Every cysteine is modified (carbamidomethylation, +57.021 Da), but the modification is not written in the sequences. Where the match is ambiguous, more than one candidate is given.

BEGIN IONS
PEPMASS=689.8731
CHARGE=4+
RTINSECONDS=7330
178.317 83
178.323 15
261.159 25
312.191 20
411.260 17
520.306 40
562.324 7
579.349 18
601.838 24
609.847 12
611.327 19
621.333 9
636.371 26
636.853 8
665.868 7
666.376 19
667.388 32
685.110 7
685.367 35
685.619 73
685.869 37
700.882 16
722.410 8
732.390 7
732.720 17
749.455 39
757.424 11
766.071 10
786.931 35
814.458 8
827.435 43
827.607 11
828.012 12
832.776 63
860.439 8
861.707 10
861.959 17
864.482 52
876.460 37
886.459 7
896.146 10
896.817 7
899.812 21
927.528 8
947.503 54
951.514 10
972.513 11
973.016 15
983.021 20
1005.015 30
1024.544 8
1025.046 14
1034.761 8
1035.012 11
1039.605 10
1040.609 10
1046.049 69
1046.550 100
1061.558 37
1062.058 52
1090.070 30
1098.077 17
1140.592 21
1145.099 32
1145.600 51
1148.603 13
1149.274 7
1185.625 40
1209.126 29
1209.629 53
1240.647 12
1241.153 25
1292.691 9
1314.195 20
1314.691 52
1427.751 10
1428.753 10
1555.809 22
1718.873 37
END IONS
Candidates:
1. LFSITGLDSHPELQYKPFTPQIPK, probability 99%
Modifications: none; Formula: C130H198N30O36; Theoretical neutral mass: 2755.4585 Da; Intensity explained: 80%; Bond coverage: 18 of 23; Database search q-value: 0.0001; Residues whose order the peaks leave open: L1-F2, S3-I4, H10-P11, T19-P20, I22-P23
Annotation: {"b2": 261.159, "z9++": 520.306, "b5": 562.324, "c5": 579.349, "z10++": 601.838, "y10++": 609.847, "c6": 636.371, "z11++": 665.868, "y6-NH3": 666.376, "z6": 667.388, "precursor-H2O++++": 685.367, "precursor-NH3++++": 685.619, "precursor-NH3++++ 13C": 685.869, "z12++": 722.410, "y19+++": 732.390, "y19+++ 13C": 732.720, "c7": 749.455, "y20+++": 766.071, "z13++": 786.931, "z7": 814.458, "z22+++": 827.435, "y22+++": 832.776, "c8": 864.482, "c23+++": 876.460, "y8": 927.528, "z16++": 947.503, "c9": 951.514, "c17++": 972.513, "c17++ 13C": 973.016, "z17++": 1005.015, "z9": 1039.605, "z9+H": 1040.609, "c18++": 1046.049, "c18++ 13C": 1046.550, "z18++": 1061.558, "z18++ 13C": 1062.058, "z19++": 1090.070, "y19++": 1098.077, "z20++": 1140.592, "c20++": 1145.099, "c20++ 13C": 1145.600, "y20++": 1148.603, "c11": 1185.625, "c21++": 1209.126, "c21++ 13C": 1209.629, "z22++": 1240.647, "z22++ 13C": 1241.153, "c23++": 1314.195, "c23++ 13C": 1314.691, "c13": 1427.751, "c13 13C": 1428.753, "c14": 1555.809, "c15": 1718.873}

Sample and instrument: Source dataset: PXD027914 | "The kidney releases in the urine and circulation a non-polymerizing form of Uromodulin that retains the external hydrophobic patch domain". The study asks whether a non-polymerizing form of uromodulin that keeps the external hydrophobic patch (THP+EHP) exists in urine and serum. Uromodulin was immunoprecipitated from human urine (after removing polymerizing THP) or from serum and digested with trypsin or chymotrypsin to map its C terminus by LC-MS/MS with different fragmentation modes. Experimental condition: organism: Homo sapiens; method: Orbitrap Fusion Lumos, trypsin digest, EThcD. Enzyme: trypsin. Dissociation method: EThcD.